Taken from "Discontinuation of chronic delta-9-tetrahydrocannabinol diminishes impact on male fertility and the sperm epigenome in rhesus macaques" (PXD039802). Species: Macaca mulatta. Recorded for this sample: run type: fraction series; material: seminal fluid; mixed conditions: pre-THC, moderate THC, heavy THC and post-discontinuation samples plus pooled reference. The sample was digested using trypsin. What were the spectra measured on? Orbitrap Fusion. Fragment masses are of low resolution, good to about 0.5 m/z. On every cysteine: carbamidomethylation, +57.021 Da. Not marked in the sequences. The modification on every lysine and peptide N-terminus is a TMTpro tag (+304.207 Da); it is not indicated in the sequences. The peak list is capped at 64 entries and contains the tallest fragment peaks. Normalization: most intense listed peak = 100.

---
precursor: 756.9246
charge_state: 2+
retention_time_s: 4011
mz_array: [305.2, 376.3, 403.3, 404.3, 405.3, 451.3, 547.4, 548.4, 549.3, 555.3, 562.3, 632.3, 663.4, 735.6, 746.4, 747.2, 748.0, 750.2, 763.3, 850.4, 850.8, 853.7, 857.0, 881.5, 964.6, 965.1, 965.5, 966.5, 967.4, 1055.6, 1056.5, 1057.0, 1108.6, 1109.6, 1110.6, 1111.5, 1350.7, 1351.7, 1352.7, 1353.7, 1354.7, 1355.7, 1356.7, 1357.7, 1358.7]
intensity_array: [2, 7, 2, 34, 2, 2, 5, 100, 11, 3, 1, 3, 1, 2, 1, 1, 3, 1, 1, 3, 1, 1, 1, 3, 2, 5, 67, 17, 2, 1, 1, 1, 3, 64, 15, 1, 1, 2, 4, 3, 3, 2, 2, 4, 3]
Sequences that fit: {"VPMMSDPK": "firm"}
Chemical formula: C54[13C]14H115N11[15N]4O18S2
Theoretical neutral mass: 1511.8337 Da
Mass error: +0.6 ppm
Share of listed intensity explained: 84%
Peak labels: y1 at 451.3, y2 at 548.4, y3 at 663.4, y5 at 881.5, y7 at 1109.6, y7 2+ at 555.3, b1 at 404.3, b3 at 632.3, b5 at 850.4, b6 at 965.5, a1 at 376.3, precursor-H2O 2+ at 748.0, b1 13C at 405.3, y2 13C at 549.3, b6 13C at 966.5, y7 13C at 1110.6